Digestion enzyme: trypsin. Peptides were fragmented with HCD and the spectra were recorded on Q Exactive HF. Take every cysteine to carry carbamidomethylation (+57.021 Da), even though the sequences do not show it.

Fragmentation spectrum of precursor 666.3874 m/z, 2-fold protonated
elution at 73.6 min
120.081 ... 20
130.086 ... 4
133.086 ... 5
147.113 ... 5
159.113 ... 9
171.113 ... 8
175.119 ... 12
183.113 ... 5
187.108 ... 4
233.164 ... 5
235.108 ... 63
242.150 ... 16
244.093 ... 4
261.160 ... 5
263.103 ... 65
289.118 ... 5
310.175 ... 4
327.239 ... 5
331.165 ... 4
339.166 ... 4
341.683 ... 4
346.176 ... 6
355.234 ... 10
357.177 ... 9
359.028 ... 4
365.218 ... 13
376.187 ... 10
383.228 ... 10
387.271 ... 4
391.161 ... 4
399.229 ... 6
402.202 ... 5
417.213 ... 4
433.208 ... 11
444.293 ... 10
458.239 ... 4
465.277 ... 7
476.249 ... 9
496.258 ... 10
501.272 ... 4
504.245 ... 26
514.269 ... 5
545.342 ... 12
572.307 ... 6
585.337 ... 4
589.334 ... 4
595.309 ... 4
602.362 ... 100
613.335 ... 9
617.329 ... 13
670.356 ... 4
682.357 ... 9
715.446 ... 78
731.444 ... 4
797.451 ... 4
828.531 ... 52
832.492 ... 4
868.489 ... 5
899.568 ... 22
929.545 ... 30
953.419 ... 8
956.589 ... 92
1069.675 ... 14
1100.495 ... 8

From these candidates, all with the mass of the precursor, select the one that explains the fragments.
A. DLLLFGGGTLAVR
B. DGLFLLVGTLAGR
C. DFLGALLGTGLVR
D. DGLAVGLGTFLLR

Option C.

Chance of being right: 0.99
Fragment ions:
120.081 → Imm-F
171.113 → internal LG
175.119 → y1
233.164 → internal FL-CO
235.108 → a2
242.150 → internal LGA
261.160 → internal FL
263.103 → b2
355.234 → internal LGAL
376.187 → b3
387.271 → y3
433.208 → b4
444.293 → y4
476.249 → a5
504.245 → b5
545.342 → y5
585.337 → y6-NH3
589.334 → a6
602.362 → y6
617.329 → b6
715.446 → y7
828.531 → y8
899.568 → y9
956.589 → y10
1069.675 → y11